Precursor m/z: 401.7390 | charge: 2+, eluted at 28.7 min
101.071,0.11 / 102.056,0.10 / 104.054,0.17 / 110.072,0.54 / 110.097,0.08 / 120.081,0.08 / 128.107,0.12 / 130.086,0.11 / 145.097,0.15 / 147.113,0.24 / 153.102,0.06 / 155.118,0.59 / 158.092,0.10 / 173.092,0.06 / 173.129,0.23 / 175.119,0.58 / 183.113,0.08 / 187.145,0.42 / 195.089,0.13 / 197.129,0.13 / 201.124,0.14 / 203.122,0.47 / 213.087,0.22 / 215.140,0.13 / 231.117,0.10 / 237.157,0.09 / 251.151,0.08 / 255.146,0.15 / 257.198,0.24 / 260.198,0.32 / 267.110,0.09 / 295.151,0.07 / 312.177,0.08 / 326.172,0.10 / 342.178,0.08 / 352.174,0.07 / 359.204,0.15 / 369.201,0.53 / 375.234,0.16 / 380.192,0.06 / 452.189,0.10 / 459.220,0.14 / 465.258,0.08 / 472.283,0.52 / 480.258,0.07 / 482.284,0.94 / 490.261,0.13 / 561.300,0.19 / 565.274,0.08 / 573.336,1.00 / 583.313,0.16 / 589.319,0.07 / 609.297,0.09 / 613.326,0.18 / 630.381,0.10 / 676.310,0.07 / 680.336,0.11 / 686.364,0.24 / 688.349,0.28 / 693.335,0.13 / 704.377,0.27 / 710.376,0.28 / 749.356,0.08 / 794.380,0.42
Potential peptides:
* TALQELK (90%)
PTMs: none
Calculated monoisotopic mass: 801.4596 Da
Precursor mass error: +4.8 ppm
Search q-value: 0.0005
Peak identities: imm Q = 101.071 | imm E = 102.056 | y1-NH3+ = 130.086 | a2+ = 145.097 | y1+ = 147.113 | b2+ = 173.092 | y2+ = 260.198 | y5+ = 630.381
Likely also present: VTQLHEANPMLGHR/4 at m/z 401.46, with y1+ = 175.119 | b2+ = 201.124 | y2+ = 312.177 | y3+ = 369.201 | y4+ = 482.284 | y5+ = 613.326 | y6+ = 710.376

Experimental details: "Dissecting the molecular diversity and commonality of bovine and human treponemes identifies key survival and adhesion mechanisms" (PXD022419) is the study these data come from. Conditions of this sample: material: cell pellet. Protease used: trypsin. Instrument used: Q Exactive.